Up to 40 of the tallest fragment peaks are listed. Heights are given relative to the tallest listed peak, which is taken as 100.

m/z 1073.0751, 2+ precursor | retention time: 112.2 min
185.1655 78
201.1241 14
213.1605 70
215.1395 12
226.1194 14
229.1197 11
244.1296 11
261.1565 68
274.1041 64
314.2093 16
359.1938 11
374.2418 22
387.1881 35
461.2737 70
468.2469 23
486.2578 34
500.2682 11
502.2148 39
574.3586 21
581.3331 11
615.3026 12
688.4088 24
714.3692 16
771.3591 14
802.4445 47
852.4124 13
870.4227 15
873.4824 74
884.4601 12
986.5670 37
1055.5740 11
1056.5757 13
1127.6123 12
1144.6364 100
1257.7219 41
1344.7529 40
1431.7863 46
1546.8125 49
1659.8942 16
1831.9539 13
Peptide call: VLTGDLDSSLASLANNLSINK, almost certain, 99%
Molecular formula: C91H157N25O34
Theoretical neutral mass: 2144.1325 Da
Intensity explained: 88%
Backbone bonds with an ion: 15 of 20
Neutral mass: 2144.136 Da
Order not shown by the fragments: V1-L2, G4-D5, A11-S12, N20-K21
Peak identities: y2 261.1565; y3 374.2418; y4 461.2737; y5 574.3586; y7 802.4445; y8 873.4824; y9 986.5670; y11 1144.6364; y12 1257.7219; y13 1344.7529; y14 1431.7863; y15 1546.8125; y16 1659.8942; y18 1831.9539; b2 213.1605; b3 314.2093; b5 486.2578; b7 714.3692; y2-17 244.1296; y10-17 1056.5757; y11-17 1127.6123; b5-18 468.2469; b6-18 581.3331; b9-18 870.4227; a2 185.1655; internal-SL 201.1241; internal-LT 215.1395; internal-DL 229.1197; internal-TGD 274.1041; internal-SSLA 359.1938; internal-LTGD 387.1881

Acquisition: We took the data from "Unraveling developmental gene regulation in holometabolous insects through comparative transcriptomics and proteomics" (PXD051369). The sample was sourced from Bombyx mori. Developmental time course of the silkworm Bombyx mori covering egg, larval, pupal and adult stages, profiled by paired proteomics and 3' RNA-seq from the same whole-animal samples. Five pooled replicates per timepoint were measured by label-free single-shot proteomics to characterise stage-specific protein dynamics and compare them with transcripts and with Drosophila melanogaster. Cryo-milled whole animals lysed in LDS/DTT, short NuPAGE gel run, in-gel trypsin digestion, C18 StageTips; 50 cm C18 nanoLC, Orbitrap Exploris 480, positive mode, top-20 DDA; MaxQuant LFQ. Sample conditions: material: whole animal; time: pupa, day 3 post-pupation; stage: pupa. The peptides come from proteins digested with trypsin. Spectra were recorded on Orbitrap Exploris 480 using HCD fragmentation.